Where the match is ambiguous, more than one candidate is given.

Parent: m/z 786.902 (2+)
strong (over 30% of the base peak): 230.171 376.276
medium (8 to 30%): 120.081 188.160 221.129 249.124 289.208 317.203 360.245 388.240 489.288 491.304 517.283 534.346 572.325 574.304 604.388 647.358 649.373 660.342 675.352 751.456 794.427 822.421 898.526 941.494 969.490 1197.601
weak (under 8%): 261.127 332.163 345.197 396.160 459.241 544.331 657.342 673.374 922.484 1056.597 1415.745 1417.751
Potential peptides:
#1 [TMT6plex]-SY[Phospho]DFFDIK[TMT6plex], fairly high
Elemental formula: C66[13C]8H108N11[15N]2O22P; Calculated mass: 1571.7679 Da; Explained intensity: 39%; Bonds covered: 5 of 7; Observed mass: 1571.789 Da; Order not fixed by the main ion series: Y2-D3, D6-I7
Labelled peaks:
230.171 → cleaved tag
376.276 → y1
317.203 → b1
120.081 → immonium F
289.208 → a1
604.388 → y3
751.456 → y4
898.526 → y5

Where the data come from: Material from Mus musculus was analysed. Sample conditions: strain: C57BL/6J; material: pancreatic islets.